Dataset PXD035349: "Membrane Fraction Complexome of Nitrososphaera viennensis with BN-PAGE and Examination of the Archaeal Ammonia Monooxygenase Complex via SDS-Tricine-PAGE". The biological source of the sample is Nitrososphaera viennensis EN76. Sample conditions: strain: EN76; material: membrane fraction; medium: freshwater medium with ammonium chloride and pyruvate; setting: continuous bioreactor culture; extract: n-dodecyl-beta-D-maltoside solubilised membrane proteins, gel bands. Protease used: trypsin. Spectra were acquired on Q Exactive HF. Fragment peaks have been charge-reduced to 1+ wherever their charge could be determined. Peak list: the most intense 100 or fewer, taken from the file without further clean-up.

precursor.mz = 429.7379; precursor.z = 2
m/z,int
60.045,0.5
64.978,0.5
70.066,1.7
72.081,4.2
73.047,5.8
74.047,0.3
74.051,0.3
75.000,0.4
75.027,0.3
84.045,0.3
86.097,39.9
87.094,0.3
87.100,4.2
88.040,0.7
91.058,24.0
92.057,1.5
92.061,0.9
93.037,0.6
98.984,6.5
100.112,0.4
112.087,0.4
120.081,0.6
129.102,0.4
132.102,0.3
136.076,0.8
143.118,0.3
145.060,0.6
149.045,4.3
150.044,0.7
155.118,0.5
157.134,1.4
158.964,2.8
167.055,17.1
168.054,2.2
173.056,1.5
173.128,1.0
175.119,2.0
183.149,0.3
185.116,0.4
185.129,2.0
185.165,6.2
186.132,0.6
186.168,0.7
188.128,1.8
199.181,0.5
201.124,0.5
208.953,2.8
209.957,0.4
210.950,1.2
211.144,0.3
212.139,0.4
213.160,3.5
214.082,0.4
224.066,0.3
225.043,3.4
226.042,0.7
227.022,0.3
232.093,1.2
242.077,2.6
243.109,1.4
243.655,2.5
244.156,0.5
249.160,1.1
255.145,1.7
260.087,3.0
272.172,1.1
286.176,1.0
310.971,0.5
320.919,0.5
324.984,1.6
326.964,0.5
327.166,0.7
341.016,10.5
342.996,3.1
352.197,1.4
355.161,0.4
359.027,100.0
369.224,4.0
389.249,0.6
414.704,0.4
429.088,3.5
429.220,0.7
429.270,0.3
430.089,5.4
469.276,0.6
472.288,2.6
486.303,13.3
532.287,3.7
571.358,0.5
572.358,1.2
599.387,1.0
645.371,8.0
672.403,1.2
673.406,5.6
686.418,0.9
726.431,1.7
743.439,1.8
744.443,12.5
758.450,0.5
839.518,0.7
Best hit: DGSLPLTR
Reliability: very high
Other contenders: none
Mods: none | Monoisotopic mass: 857.4607 Da | Intensity explained: 22% | Bond coverage: 6 of 7 | From protein: Multifunctional fusion protein (rpoA, A0A060HJ87) | Organism: Nitrososphaera viennensis | Neutral mass: 857.461 Da
Annotation:
y1	175.119
y3	389.249
y4	486.303
y4^2	243.655
y5	599.387
y6	686.418
y7	743.439
b2	173.056
b3	260.087
y4-17	469.276
b3-18	242.077
b4-18	355.161
a1	88.040
a2	145.060
a3	232.093
immonium S	60.045
immonium P	70.066
immonium L/I	86.097
immonium R-17	112.087
immonium L/I M+1	87.100
y4^2 M+1	244.156